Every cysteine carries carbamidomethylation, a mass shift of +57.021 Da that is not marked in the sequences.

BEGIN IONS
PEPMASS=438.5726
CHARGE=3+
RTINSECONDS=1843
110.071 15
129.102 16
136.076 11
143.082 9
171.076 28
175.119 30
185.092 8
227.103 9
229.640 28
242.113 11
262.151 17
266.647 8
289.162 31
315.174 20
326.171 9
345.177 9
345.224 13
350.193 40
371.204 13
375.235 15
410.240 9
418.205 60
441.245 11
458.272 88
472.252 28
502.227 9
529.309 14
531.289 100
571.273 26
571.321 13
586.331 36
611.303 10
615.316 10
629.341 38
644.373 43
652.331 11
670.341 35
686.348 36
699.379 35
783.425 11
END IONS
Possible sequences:
- SKEPEVLLENR (0.99)
Mods: none; Formula: C56H96N16O20; Error: -2.1 ppm; Matched intensity: 38%; Taxon: Homo sapiens; Measured neutral mass: 1312.696 Da; Cleavage: one end was not made by the enzyme
Labelled peaks: y1 = 175.119, y2 = 289.162, internal-PEV = 326.171, b3 = 345.177, y3 = 418.205, y4 = 531.289, b5 = 571.273, y5 = 644.373, b6-H2O = 652.331, b6 = 670.341, b7 = 783.425

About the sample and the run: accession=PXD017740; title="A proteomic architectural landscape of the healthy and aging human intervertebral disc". Taxonomy: Homo sapiens. The sample: material: intervertebral disc; extract: 4M guanidine hydrochloride extract, tryptic peptides; fraction: high pH reversed-phase fraction 2. The digest was prepared with trypsin. Instrument = Orbitrap Fusion Lumos; fragmentation = HCD.